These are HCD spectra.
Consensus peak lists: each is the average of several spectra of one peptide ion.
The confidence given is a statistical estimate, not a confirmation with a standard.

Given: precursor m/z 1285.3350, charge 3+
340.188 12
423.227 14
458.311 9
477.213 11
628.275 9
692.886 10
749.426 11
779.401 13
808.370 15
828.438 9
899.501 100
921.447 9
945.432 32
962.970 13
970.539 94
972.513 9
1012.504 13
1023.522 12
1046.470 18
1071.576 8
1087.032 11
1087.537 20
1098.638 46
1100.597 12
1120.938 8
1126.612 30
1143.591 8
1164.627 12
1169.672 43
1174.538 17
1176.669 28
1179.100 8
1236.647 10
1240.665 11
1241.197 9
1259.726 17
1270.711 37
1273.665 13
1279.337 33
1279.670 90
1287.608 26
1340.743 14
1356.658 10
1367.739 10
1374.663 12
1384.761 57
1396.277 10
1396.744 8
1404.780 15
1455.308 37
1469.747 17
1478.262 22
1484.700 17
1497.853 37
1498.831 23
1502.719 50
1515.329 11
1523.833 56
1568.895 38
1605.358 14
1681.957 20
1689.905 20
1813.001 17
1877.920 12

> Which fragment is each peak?
mz,ion
458.311,y(4)
899.501,y(8)
970.539,y(9)
1098.638,y(10)
1169.672,y(11)
1270.711,y(12)
1384.761,y(13)
692.886,y(13) 2+
1497.853,y(14)
749.426,y(14) 2+
1568.895,y(15)
1681.957,y(16)
1813.001,y(17)
1071.576,y(20) 2+
1176.669,y(22) 2+
1240.665,y(23) 2+
1340.743,y(25) 2+
1404.780,y(26) 2+
1455.308,y(27) 2+
1523.833,y(28) 2+
1605.358,y(29) 2+
1164.627,y(32) 3+
477.213,b(4)
808.370,b(7)
945.432,b(8)
1046.470,b(9)
1174.538,b(10)
1287.608,b(11)
1374.663,b(12)
1502.719,b(13)
921.447,b(16) 2+
1087.032,b(19) 2+
1143.591,b(20) 2+
1179.100,b(21) 2+
1478.262,b(27) 2+
1367.739,y(13)-NH3
1396.277,y(26)-NH3 2+
1515.329,y(28)-NH3 2+
628.275,b(6)-NH3
1356.658,b(12)-H2O
1484.700,b(13)-H2O
962.970,b(17)-H2O 2+
1012.504,b(18)-H2O 2+
1469.747,b(27)-NH3 2+
1279.337,precursor-H2O 3+
1279.670,precursor-NH3 3+
340.188,internal PIE
1087.537,b(19) 2+ M+1

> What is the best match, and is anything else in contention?
FSQNPAYHTQLSQPIETVMLALNTAKAPTNELAVR
Assignment confidence: very high, 99%